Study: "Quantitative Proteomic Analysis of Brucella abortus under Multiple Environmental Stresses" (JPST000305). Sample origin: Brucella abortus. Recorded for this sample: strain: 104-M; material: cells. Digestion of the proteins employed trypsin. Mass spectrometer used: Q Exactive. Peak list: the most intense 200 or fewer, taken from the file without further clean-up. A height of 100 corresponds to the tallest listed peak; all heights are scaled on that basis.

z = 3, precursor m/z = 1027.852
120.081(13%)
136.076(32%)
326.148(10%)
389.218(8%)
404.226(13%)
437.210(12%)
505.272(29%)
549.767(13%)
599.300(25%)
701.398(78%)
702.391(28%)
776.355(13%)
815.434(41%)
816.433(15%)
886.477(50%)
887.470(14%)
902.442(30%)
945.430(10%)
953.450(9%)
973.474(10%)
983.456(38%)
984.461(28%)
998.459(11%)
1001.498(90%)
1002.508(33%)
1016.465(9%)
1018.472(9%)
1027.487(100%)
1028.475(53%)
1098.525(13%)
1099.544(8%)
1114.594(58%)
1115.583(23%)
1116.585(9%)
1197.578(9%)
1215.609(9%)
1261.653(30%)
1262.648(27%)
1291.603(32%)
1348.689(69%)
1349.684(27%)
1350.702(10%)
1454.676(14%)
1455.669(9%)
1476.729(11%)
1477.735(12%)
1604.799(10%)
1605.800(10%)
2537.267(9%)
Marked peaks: 404.23 y3 +TQR; 505.27 y4 +T; 701.40 y6 +PV; 815.43 y7 +N; 886.48 y8 +A; 1001.50 y9 +D; 1114.59 y10 +I; 1261.65 y11 +F; 1348.69 y12 +S; 1476.73 y13 +Q; 1604.80 y14 +Q; 389.22 b3 +QLF; 776.36 b7; 1215.61 b12; 1477.74 b14 +YV; 998.46 b10-17; 1098.53 b11-18; 1197.58 b12-18; 120.08 imm. F; 136.08 imm. Y; 816.43 y7 isotope; 1002.51 y9 isotope; 1262.65 y11 isotope; 1349.68 y12 isotope; 1605.80 y14 isotope
Plausible peptides:
* QLFDGTNPAATVYVQQSFIDANPVTTQR 99%
Calculated monoisotopic mass: 3080.5203 Da; Backbone bonds with an ion: 14 of 27; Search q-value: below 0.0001; From protein: Hypothetical ABC transporter, periplasmic binding protein (BruAb2_0896, Q577A1); Position in protein: 226-253; Organism: Brucella abortus; Neutral mass: 3080.534 Da; Stretches of unproven order: Q1-F3, D4-N7, P8-V12, Y13-V14, P23-V24, T26-R28
Another precursor seems to contribute: ETVLSAYGNFAPEMADIAR, 2+, precursor 1028.00. Ions: 902.44 y8; 973.47 y9; 1291.60 y12; 1454.68 y13